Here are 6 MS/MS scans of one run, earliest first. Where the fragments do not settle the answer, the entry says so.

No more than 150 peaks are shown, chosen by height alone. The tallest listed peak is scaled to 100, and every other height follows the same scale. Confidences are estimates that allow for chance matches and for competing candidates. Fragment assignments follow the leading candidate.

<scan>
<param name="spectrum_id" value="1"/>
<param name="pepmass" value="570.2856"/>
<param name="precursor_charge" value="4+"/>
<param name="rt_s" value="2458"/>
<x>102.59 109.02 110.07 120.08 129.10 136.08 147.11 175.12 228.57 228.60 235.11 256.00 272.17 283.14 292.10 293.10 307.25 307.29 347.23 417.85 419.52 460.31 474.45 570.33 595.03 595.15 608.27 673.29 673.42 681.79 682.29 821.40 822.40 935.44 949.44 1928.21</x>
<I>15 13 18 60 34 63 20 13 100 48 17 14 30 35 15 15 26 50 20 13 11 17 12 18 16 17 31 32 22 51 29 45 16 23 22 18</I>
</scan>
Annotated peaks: {"147.11": "y(1)", "347.23": "y(3)", "460.31": "y(4)", "673.42": "y(7)", "673.29": "b(6)", "949.44": "b(8)", "608.27": "b(10)^2", "681.79": "b(11)^2", "129.10": "y(1)-H2O", "110.07": "immonium H", "136.08": "immonium Y", "682.29": "b(11)^2 iso1"}
Ranking: {"TREGNDLYHEM(ox)IEGGVISLK with an M+1 precursor": "90%"}

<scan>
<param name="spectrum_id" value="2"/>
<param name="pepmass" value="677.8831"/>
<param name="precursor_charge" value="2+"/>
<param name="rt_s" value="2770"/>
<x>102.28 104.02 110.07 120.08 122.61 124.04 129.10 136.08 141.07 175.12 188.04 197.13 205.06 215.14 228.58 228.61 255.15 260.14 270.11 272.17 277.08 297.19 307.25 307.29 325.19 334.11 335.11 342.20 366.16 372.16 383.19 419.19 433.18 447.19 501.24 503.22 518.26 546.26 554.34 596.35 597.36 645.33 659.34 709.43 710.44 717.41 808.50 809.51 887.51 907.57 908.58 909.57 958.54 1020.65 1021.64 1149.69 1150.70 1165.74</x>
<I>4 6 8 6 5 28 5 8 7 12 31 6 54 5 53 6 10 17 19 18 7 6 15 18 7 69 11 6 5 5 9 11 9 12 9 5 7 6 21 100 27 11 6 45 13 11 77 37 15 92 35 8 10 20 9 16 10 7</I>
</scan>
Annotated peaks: {"175.12": "y(1)", "272.17": "y(2)", "596.35": "y(6)", "709.43": "y(7)", "808.50": "y(8)", "907.57": "y(9)", "1020.65": "y(10)", "205.06": "b(2)", "334.11": "b(3)", "447.19": "b(4)", "546.26": "b(5)", "645.33": "b(6)", "255.15": "y(2)-NH3", "141.07": "b(2)-CH4SO", "270.11": "b(3)-CH4SO", "383.19": "b(4)-CH4SO", "419.19": "a(4)", "518.26": "a(5)", "197.13": "int(VP)", "277.08": "int(M(ox)E)", "325.19": "int(PAGV)", "342.20": "int(EIV)", "335.11": "b(3) iso1", "597.36": "y(6) iso1", "710.44": "y(7) iso1", "809.51": "y(8) iso1", "908.58": "y(9) iso1", "909.57": "y(9) iso2"}
Ranking: {"GM(ox)EIVVIPAGVPR with an M+1 precursor": "99%"}

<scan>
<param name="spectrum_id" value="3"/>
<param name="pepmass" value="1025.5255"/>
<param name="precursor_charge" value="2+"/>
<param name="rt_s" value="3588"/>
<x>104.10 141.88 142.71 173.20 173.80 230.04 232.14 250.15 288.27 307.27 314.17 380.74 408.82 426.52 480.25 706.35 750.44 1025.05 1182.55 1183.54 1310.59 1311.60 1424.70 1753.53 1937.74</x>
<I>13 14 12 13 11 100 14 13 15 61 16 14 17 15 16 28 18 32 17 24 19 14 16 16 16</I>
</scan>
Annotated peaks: {"232.14": "y(2)", "480.25": "y(4)", "706.35": "y(6)", "1182.55": "y(10)", "1310.59": "y(11)", "314.17": "b(3)", "1311.60": "y(11) iso1"}
Ranking: {"EALAQLLQTNNFPEFTGR with an M+1 precursor": "90%"}

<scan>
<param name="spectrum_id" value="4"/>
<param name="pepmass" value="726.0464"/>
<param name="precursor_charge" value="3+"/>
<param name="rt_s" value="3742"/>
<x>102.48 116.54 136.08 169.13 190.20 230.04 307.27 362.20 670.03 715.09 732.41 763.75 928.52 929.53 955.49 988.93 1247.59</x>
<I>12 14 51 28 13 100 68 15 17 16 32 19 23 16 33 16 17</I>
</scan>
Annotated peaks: {"362.20": "y(4)", "732.41": "y(7)", "928.52": "y(9)", "955.49": "b(8)", "1247.59": "b(10)", "136.08": "immonium Y"}
Ranking: {"DWDRVVLAYEPVWAIGTGK with an M+1 precursor": "60%"}

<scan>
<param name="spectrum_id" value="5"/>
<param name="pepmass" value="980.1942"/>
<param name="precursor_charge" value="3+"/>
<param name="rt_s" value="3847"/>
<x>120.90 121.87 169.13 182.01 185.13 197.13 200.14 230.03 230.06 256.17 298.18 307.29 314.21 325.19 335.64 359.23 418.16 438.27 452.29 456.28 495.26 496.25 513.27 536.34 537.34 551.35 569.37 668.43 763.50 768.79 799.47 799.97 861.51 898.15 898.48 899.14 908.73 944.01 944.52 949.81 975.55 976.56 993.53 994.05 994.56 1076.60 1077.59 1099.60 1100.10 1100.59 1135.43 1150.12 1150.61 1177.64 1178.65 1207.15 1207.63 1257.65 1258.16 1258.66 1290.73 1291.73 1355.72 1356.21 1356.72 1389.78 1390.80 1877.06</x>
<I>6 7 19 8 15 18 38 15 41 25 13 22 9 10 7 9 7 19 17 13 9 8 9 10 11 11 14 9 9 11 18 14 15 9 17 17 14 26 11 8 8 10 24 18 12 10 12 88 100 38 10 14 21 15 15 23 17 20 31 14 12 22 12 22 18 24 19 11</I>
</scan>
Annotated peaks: {"799.47": "y(16)^2", "944.01": "y(19)^2", "993.53": "y(20)^2", "1099.60": "y(22)^2", "1150.12": "y(23)^2", "1207.15": "y(24)^2", "1257.65": "y(25)^2", "1355.72": "y(27)^2", "325.19": "b(3)", "200.14": "a(2)", "256.17": "int(ALA)", "298.18": "int(PVT)", "314.21": "int(LTV)", "944.52": "y(19)^2 iso1", "1100.10": "y(22)^2 iso1", "1100.59": "y(22)^2 iso2", "1258.16": "y(25)^2 iso1", "1258.66": "y(25)^2 iso2"}
Ranking: {"NIPVTNTPDVSSDSVAELTVALALAAGRR with an M+1 precursor": "90%"}

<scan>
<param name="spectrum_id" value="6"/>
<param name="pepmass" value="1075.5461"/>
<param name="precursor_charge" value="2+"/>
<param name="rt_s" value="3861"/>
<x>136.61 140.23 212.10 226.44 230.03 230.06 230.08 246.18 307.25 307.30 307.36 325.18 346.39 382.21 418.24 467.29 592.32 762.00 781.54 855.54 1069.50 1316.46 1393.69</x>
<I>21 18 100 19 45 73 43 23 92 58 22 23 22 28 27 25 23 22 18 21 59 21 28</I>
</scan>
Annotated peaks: {"246.18": "y(2)", "418.24": "y(4)", "1069.50": "y(9)", "1393.69": "y(12)", "212.10": "b(2)", "325.18": "b(3)", "382.21": "b(4)", "592.32": "b(6)-H2O"}
Ranking: {"PNLGLDFPNLPYYLDGDVK": "90%"}

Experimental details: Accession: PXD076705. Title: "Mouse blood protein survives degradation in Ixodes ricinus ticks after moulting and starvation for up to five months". Species sampled: Ixodes ricinus. The study asks whether mouse blood proteins taken up by Ixodes ricinus larvae persist through moulting into nymphs and during later starvation, which is relevant to alpha-Gal sensitisation by ticks. Larvae were fed on mice and moulted into nymphs, and pooled nymphs were analysed at 0, 10 and 20 weeks of starvation. Unfed larvae served as the negative control. Enzymatic digestion was performed using trypsin. The instrument was Q Exactive HF, and the fragmentation method was HCD.